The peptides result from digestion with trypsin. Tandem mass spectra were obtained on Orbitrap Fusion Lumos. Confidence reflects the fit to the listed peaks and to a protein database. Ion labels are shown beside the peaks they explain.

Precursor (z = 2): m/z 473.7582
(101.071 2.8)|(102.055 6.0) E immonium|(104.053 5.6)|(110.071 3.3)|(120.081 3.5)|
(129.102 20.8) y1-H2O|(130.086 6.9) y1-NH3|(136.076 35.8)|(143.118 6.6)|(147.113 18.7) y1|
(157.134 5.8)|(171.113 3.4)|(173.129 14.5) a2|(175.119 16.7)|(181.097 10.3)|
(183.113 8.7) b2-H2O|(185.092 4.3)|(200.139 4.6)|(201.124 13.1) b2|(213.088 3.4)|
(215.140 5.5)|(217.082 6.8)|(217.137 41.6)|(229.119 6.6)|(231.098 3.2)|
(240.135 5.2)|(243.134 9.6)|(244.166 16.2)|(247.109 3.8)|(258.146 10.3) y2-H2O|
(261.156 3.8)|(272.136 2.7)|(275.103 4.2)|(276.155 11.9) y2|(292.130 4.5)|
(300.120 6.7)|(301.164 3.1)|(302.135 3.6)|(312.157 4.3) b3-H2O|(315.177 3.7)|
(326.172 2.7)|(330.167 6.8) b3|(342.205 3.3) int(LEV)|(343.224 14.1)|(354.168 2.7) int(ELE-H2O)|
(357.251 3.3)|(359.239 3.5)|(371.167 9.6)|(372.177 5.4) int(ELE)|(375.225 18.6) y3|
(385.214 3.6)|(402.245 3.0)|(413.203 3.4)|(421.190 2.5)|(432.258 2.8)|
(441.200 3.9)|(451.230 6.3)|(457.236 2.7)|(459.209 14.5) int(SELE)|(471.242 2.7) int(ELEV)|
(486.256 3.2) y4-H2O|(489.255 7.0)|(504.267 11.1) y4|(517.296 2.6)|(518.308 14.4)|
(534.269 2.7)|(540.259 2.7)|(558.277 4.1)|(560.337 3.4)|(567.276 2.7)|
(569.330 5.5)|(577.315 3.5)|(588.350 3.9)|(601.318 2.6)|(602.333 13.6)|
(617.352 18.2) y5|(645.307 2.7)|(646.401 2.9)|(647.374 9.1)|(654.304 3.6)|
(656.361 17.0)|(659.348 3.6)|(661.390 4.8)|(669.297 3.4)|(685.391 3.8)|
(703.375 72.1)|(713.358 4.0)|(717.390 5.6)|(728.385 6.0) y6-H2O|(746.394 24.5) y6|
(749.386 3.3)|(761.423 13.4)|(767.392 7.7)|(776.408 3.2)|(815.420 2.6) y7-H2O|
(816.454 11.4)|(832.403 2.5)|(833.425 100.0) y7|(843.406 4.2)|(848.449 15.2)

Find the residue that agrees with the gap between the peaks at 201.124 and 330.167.
With a residue mass of 129.043, glutamate (E) matches the gap of 129.043.

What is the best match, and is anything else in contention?
ISELEVEK
Confidence: near certain

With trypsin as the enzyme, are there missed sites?
The peptide contains none.

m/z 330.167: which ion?
m/z: 330.167 | Ion: b3 | Description: the first 3 residues (ISE), charge 1+

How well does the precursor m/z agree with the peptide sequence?
With a calculated m/z of 473.7582, the error comes to 0.0 ppm.

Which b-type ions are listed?
b2 and b3.